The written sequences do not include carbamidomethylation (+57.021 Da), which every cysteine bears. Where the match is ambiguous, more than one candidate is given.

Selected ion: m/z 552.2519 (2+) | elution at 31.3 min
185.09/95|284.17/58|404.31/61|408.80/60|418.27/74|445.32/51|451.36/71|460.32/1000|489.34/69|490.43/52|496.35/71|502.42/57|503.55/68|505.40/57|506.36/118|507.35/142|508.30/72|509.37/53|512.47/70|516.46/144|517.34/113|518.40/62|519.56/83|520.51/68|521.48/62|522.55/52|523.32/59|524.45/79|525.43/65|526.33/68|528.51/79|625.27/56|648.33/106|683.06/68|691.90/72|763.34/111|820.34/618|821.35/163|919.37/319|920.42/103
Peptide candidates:
1. ALVGDDDAGDR, probability 99%
PTMs: none
Molecular formula: C43H70N14O20
Monoisotopic mass: 1102.4891 Da
Precursor error: +0.2 ppm
Intensity explained: 55%
Bonds covered: 5 of 10
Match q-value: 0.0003
Neutral mass: 1102.489 Da
Fragment matches: y4 = 418.27 | y6 = 648.33 | y7 = 763.34 | y8 = 820.34 | y9 = 919.37 | y9++ = 460.32 | b2 = 185.09 | b3 = 284.17 | y8 isotope = 821.35 | y9 isotope = 920.42

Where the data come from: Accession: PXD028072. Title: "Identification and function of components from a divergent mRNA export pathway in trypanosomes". Source organism: Trypanosoma cruzi Dm28c. Experimental condition: strain: Dm28c; genotype: wild type. Enzyme: trypsin. Instrument used: LTQ Orbitrap XL ETD. The fragment scans are low resolution (about ±0.5 m/z).